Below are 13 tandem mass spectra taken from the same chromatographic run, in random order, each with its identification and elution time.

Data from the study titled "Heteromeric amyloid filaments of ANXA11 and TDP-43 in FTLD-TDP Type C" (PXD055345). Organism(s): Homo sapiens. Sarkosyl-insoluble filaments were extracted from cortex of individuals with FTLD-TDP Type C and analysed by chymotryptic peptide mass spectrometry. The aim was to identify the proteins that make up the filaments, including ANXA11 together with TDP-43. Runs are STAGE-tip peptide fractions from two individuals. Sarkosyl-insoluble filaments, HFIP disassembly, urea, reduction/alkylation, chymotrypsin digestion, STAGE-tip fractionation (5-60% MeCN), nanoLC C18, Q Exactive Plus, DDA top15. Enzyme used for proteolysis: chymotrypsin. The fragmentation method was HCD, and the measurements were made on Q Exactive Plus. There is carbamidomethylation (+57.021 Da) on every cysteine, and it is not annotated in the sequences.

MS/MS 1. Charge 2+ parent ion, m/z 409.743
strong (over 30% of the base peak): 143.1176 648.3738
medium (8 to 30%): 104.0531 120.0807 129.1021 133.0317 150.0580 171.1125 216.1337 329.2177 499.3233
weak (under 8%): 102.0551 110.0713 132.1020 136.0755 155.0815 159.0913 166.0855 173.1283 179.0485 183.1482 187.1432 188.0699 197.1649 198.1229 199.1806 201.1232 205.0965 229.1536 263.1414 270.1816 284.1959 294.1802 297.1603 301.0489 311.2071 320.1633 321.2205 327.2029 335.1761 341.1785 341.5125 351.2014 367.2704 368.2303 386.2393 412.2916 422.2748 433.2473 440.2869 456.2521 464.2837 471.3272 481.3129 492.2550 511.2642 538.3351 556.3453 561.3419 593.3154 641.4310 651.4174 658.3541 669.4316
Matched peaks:
  143.1176 a2
  648.3738 y6
  150.0580 y1
  171.1125 b2
  216.1337 int. SK
  104.0531 imm M
  499.3233 b5
  329.2177 int. LSK
  311.2071 int. LSK-H2O
  386.2393 b4
  433.2473 y4
  173.1283 int. LS-CO
  481.3129 b5-H2O
  284.1959 int. IGL
  561.3419 y5
  471.3272 a5
  556.3453 b6
  412.2916 int. KIGL
  263.1414 y2
  201.1232 int. LS
  669.4316 b7
  538.3351 b6-H2O
  651.4174 b7-H2O
  198.1229 int. SK-H2O
  368.2303 b4-H2O
  641.4310 a7
  320.1633 y3
Proposed peptide: GLSKIGLM - highly likely
RT: 68.3 min

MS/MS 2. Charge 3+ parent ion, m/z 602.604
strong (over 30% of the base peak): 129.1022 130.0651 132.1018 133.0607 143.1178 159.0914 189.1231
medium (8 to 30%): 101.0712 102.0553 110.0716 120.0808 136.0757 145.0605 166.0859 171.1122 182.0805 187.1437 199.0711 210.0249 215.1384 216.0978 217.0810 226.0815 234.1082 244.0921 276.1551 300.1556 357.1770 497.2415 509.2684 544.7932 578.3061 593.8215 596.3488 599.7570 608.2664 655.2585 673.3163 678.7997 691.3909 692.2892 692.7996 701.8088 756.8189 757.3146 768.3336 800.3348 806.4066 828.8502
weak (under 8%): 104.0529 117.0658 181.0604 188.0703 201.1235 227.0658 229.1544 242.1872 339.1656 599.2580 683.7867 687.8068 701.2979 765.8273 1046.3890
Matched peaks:
  132.1018 y1
  189.1231 y2
  159.0914 imm W
  276.1551 y3
  145.0605 int. SG
  244.0921 b2
  692.7996 b11-NH3^2
  102.0553 imm E
  757.3146 b12-NH3^2
  608.2664 b10^2
  756.8189 b12-H2O^2
  599.7570 b10-NH3^2
  357.1770 b3
  226.0815 b2-H2O
  217.0810 int. ES
  101.0712 a1
  216.0978 a2
  171.1122 y2-H2O
  800.3348 b13-H2O^2
  828.8502 b14-H2O^2
  199.0711 int. ES-H2O
  599.2580 b10-H2O^2
  242.1872 int. IK
  339.1656 b3-H2O
  117.0658 int. SG-CO
  227.0658 b2-NH3
  765.8273 b12^2
Proposed peptide: QDIKKPDCDDWESGL - almost certain
RT: 63.1 min

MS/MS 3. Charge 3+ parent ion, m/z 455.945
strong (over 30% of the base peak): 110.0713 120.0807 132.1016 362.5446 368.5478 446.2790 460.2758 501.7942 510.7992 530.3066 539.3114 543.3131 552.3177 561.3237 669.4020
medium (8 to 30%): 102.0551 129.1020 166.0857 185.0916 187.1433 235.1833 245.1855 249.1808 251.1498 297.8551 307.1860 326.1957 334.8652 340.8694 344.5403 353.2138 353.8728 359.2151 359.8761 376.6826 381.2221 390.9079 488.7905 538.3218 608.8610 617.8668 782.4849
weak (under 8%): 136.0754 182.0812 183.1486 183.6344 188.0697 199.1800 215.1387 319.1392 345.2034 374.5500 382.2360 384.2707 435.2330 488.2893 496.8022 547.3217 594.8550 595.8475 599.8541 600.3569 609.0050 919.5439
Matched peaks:
  552.3177 b10-H2O^2
  132.1016 y1
  460.2758 b8^2
  110.0713 imm H
  669.4020 b6
  561.3237 b10^2
  501.7942 b9-H2O^2
  510.7992 b9^2
  608.8610 b11-H2O^2
  245.1855 y2
  782.4849 b7
  617.8668 b11^2
  251.1498 int. IH
  249.1808 b4^2
  187.1433 int. TL-CO
  326.1957 b6-H2O^2
  183.6344 b3-H2O^2
  919.5439 b8
  215.1387 int. TL
  384.2707 b3
Proposed peptide: RKVLGDIHTTLL - almost certain
RT: 64.9 min

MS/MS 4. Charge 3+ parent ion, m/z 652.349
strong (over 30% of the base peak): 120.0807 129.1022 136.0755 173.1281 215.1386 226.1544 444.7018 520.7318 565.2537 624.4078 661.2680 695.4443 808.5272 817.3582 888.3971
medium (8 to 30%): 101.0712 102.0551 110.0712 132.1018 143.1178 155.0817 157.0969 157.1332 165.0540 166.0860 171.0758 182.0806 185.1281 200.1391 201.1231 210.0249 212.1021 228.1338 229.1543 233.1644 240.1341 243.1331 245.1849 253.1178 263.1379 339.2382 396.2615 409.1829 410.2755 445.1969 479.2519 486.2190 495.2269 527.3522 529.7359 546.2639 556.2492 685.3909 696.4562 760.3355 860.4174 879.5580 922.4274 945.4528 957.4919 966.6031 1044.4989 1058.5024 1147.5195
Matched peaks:
  624.4078 y6
  129.1022 int. VG-CO
  695.4443 y7
  444.7018 b9^2
  817.3582 b8
  226.1544 int. PK
  661.2680 b6
  565.2537 b12-H2O^2
  888.3971 b9
  808.5272 y8
  760.3355 b7
  409.1829 b8^2
  229.1543 y2
  495.2269 b10^2
  529.7359 b11-H2O^2
  1147.5195 b12
  132.1018 y1
  339.2382 int. PKI
  410.2755 int. LAPK
  486.2190 b10-H2O^2
  879.5580 y9
  966.6031 y10
  396.2615 int. PKIG
  185.1281 int. AL
  228.1338 int. VGA
  102.0551 imm E
  157.0969 int. VG
  157.1332 int. AL-CO
  155.0817 int. GP
  527.3522 y5
Proposed peptide: RCTGGEVGATSALAPKIGPL - almost certain
RT: 82.7 min

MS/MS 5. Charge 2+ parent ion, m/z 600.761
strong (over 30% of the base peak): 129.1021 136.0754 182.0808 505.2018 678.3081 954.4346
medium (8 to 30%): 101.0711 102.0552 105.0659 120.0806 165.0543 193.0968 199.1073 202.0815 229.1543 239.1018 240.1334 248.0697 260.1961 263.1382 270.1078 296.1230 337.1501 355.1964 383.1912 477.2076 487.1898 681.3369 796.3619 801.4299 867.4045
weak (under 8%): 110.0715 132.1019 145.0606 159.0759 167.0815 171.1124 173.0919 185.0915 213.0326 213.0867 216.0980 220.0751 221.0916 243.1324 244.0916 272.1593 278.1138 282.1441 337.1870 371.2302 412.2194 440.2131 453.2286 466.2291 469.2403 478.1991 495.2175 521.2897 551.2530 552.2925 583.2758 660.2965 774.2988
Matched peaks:
  136.0754 imm Y
  182.0808 y1
  678.3081 y7
  505.2018 b6-H2O
  239.1018 y2
  270.1078 int. PDG
  296.1230 y3
  383.1912 int. PDGL
  202.0815 b3
  440.2131 int. PDGLG
  221.0916 y2-H2O
  660.2965 y7-H2O
  774.2988 b9-H2O
  145.0606 b2
  466.2291 y5
  278.1138 y3-H2O
Proposed peptide: SGGYGTPDGLGGY - almost certain
Likely also present: SCSADEVMRF, 2+, precursor 601.25. Ions: b2 248.0697, y3 453.2286, y4 552.2925, y5 681.3369, y6 796.3619, y7 867.4045, y8 954.4346
RT: 65.5 min

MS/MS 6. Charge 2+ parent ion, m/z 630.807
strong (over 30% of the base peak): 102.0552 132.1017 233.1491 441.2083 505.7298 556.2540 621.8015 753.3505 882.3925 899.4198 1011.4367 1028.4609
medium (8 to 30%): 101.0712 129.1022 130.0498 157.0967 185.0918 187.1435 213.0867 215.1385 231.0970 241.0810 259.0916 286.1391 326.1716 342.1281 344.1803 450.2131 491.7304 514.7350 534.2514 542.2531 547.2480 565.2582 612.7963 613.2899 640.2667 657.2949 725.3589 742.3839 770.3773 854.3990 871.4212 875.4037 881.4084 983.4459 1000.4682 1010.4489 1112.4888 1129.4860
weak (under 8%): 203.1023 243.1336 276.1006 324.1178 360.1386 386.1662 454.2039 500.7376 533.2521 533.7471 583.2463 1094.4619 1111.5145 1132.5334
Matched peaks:
  233.1491 y2
  1028.4609 b9
  621.8015 parent-H2O^2
  505.7298 b9-H2O^2
  132.1017 y1
  899.4198 b8
  882.3925 b8-NH3
  753.3505 b7-NH3
  102.0552 imm E
  1011.4367 b9-NH3
  556.2540 b10-H2O^2
  441.2083 b8-H2O^2
  770.3773 b7
  514.7350 b9^2
  640.2667 b6-NH3
  259.0916 int. EE
  1000.4682 a9
  215.1385 y2-H2O
  231.0970 int. ET
  565.2582 b10^2
  213.0867 int. ET-H2O
  450.2131 b8^2
  241.0810 int. EE-H2O
  1112.4888 b10-NH3
  1010.4489 b9-H2O
  342.1281 int. EET-H2O
  101.0712 a1
  881.4084 b8-H2O
  871.4212 a8
  344.1803 y3-H2O
  742.3839 a7
  657.2949 b6
  360.1386 int. EET
  243.1336 int. LE
  203.1023 int. ET-CO
  454.2039 b4-NH3
  583.2463 b5-NH3
Proposed peptide: QGEREGLEETL - almost certain
RT: 48.3 min

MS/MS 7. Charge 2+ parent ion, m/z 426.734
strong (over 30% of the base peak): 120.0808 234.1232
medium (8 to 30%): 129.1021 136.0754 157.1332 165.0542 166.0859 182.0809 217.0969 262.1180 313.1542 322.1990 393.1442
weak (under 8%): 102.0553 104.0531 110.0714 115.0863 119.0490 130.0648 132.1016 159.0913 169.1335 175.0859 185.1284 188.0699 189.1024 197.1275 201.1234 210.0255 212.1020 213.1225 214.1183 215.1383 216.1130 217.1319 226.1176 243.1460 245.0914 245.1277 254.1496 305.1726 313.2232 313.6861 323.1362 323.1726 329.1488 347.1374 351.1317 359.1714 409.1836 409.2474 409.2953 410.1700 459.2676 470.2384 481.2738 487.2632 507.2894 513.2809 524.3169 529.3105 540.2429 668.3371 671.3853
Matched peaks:
  120.0808 imm F
  157.1332 a2
  182.0809 y1
  136.0754 imm Y
  668.3371 y5
  254.1496 b5-NH3^2
  507.2894 b5-NH3
  185.1284 b2
  524.3169 b5
  329.1488 y2
  359.1714 int. NPF
  313.2232 b3
  540.2429 y4
  487.2632 int. KNPF
  671.3853 b6
Proposed peptide: ALKNPFY - highly likely
RT: 64.9 min

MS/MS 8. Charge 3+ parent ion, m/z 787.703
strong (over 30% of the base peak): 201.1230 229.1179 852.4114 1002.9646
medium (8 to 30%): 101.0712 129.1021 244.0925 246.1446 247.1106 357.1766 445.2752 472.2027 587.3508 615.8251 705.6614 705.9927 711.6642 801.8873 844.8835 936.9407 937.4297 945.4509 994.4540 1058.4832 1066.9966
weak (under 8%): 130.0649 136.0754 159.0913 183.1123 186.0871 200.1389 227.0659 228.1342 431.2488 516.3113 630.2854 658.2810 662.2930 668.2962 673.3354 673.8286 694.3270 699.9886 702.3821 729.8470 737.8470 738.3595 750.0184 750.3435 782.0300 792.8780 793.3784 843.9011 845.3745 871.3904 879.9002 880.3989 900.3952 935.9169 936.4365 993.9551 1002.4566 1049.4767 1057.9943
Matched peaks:
  201.1230 a2
  1002.9646 y17^2
  852.4114 y15^2
  229.1179 b2
  945.4509 y16^2
  101.0712 imm Q
  244.0925 int. QD
  1058.4832 b18^2
  472.2027 b4
  1066.9966 y18^2
  994.4540 y17-NH3^2
  801.8873 y14^2
  357.1766 b3
  246.1446 y2
  936.9407 y16-NH3^2
  615.8251 y11^2
  587.3508 y6
  711.6642 y18^3
  445.2752 y4
  782.0300 parent-NH3^3
  843.9011 y15-NH3^2
  793.3784 y14-NH3^2
  159.0913 imm W
  993.9551 y17-H2O^2
  1057.9943 y18-H2O^2
  673.3354 y12^2
  1049.4767 b18-H2O^2
  630.2854 a5
  658.2810 b5
  702.3821 y7
  186.0871 int. AN
  516.3113 y5
  228.1342 y2-H2O
  792.8780 y14-H2O^2
  200.1389 int. AK
Proposed peptide: DLQDWTQEDERDKDAAKANL - almost certain
RT: 63.5 min

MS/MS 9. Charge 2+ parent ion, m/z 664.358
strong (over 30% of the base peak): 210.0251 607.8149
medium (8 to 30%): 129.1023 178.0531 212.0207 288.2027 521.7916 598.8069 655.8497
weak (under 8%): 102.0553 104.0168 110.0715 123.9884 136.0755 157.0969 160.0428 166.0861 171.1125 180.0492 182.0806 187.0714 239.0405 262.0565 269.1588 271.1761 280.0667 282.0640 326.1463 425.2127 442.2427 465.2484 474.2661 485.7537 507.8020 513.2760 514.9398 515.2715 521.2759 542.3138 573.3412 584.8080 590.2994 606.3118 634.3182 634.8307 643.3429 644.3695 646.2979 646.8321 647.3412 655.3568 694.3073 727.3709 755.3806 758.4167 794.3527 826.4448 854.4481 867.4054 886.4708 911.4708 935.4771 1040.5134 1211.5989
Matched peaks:
  655.8497 parent-NH3^2
  129.1023 a2
  521.7916 y9^2
  598.8069 b11^2
  288.2027 y2
  854.4481 b8
  655.3568 parent-H2O^2
  1040.5134 b10
  474.2661 y4
  271.1761 y2-NH3
  886.4708 y8
  442.2427 b4
  102.0553 imm E
  755.3806 b7
  911.4708 b9
  758.4167 y7
  573.3412 y5
  590.2994 b11-NH3^2
  425.2127 b4-NH3
  1211.5989 y11-NH3
  513.2760 y9-NH3^2
  157.0969 b2
  644.3695 y6
  606.3118 y11-NH3^2
Proposed peptide: VGERQNAVGERL - almost certain
RT: 26.1 min

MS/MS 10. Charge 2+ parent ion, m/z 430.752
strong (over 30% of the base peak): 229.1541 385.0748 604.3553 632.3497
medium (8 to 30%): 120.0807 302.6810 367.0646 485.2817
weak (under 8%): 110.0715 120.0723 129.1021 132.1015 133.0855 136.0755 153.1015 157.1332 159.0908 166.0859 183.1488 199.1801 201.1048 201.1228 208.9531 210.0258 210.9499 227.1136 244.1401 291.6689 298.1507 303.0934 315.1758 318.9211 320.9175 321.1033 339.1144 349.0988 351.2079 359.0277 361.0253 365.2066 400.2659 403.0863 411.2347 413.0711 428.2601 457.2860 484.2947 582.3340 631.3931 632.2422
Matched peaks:
  229.1541 y2
  632.3497 b6
  604.3553 a6
  120.0807 imm F
  485.2817 b5
  298.1507 b3-NH3
  428.2601 b4
  244.1401 b2
  400.2659 a4
  132.1015 y1
  227.1136 b2-NH3
  457.2860 a5
  365.2066 b7^2
  315.1758 b3
  411.2347 b4-NH3
Proposed peptide: SRALGFPL - almost certain
RT: 85.2 min

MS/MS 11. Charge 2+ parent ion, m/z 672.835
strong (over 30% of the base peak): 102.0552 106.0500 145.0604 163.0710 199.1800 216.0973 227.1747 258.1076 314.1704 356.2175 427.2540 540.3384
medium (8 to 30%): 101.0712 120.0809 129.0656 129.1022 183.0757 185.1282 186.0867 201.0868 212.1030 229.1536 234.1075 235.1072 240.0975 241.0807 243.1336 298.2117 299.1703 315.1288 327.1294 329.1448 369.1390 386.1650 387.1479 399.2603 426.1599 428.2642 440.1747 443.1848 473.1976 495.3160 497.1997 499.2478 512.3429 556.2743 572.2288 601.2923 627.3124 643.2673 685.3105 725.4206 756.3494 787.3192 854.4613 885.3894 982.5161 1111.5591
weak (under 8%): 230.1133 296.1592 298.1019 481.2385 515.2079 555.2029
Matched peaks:
  199.1800 a2
  227.1747 b2
  427.2540 b4
  145.0604 y2-H2O
  163.0710 y2
  106.0500 y1
  314.1704 int. LEA
  216.0973 y3-H2O
  356.2175 b3
  258.1076 int. QE
  540.3384 b5
  102.0552 imm E
  240.0975 int. QE-H2O
  369.1390 int. EQE-H2O
  129.0656 int. AG
  201.0868 int. EA
  512.3429 a5
  854.4613 b8
  101.0712 imm Q
  186.0867 int. GQ
  234.1075 y3
  315.1288 int. GQE
  243.1336 int. LE
  725.4206 b7
  1111.5591 b10
  982.5161 b9
  443.1848 int. GQEQ
  399.2603 a4
  183.0757 int. EA-H2O
  387.1479 int. EQE
  473.1976 y5-H2O
  386.1650 int. QEQ
  787.3192 y8-H2O
  329.1448 int. QEA
  299.1703 int. LGQ
  185.1282 int. AL
  515.2079 int. QEQE
  230.1133 int. QE-CO
  296.1592 int. LEA-H2O
Proposed peptide: LLEALGQEQEAGS - almost certain
RT: 64.5 min

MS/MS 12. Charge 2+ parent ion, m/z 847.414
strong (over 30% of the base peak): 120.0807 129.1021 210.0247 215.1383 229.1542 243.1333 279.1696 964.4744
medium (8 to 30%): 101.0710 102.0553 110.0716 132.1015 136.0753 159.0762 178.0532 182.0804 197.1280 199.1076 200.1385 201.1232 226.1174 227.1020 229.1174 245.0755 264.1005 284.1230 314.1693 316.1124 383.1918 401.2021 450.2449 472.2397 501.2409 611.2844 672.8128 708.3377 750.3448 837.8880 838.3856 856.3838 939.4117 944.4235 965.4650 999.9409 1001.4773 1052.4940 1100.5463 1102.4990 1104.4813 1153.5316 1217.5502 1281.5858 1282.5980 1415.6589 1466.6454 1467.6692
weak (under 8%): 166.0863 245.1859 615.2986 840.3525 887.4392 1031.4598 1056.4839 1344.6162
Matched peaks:
  120.0807 imm F
  243.1333 b2
  279.1696 y2
  215.1383 a2
  672.8128 b13^2
  102.0553 imm E
  1415.6589 b14
  401.2021 b4
  1001.4773 b10
  314.1693 b3
  1100.5463 b11
  501.2409 b10^2
  132.1015 y1
  316.1124 int. EDA
  708.3377 b14^2
  472.2397 b5
  383.1918 b4-H2O
  1344.6162 b13
  887.4392 b9
  615.2986 b12^2
Proposed peptide: LEASAKTGENVEDAFL - almost certain
RT: 82.7 min

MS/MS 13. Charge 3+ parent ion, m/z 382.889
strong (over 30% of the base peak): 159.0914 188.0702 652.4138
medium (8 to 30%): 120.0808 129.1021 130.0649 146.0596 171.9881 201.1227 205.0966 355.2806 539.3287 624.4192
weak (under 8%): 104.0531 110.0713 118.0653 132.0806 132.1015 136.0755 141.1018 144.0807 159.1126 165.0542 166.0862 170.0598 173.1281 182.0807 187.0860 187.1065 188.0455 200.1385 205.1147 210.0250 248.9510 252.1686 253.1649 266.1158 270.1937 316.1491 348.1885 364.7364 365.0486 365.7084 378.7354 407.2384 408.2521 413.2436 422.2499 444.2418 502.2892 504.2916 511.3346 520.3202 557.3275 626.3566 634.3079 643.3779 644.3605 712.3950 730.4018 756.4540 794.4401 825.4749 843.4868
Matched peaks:
  159.0914 imm W
  205.0966 y1
  643.3779 b6
  843.4868 b8
  187.0860 y1-H2O
  825.4749 b8-H2O
  756.4540 b7
  626.3566 b6-NH3
  504.2916 y4
  413.2436 b8-H2O^2
  422.2499 b8^2
  200.1385 b2
  378.7354 b7^2
Proposed peptide: AKKSLDISVW - almost certain
RT: 71.3 min